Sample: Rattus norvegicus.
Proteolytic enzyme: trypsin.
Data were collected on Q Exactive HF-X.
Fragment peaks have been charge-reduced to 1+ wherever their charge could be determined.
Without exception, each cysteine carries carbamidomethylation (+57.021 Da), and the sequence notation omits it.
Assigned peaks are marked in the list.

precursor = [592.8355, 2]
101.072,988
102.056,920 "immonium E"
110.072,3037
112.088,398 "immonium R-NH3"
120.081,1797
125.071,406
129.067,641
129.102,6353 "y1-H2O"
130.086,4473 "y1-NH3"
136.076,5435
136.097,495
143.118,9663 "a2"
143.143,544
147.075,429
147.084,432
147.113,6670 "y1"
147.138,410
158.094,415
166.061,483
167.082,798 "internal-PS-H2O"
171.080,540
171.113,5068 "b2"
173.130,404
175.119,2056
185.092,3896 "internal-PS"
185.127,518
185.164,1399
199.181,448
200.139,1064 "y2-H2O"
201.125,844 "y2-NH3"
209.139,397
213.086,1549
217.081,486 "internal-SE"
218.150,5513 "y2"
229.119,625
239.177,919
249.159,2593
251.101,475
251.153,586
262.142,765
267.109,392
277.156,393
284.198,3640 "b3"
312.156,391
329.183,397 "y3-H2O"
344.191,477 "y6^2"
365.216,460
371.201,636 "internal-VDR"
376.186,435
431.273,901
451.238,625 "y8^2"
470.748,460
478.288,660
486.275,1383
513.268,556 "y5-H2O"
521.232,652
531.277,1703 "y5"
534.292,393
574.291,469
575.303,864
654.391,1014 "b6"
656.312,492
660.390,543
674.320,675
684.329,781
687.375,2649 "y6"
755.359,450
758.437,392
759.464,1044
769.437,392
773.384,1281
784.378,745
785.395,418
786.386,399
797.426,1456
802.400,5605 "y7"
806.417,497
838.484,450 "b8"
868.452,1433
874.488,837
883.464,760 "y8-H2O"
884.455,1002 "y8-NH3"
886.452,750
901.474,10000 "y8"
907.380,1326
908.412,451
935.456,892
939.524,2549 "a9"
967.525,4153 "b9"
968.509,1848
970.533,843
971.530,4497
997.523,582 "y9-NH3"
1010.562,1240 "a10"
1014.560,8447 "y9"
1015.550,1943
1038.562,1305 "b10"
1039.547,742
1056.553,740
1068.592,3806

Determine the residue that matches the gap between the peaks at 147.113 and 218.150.
A residue mass of 71.037, that of alanine (A), matches the observed gap of 71.037.

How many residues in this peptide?
11 residues in total.

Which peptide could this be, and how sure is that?
* GLLVDRPSEAK: 99%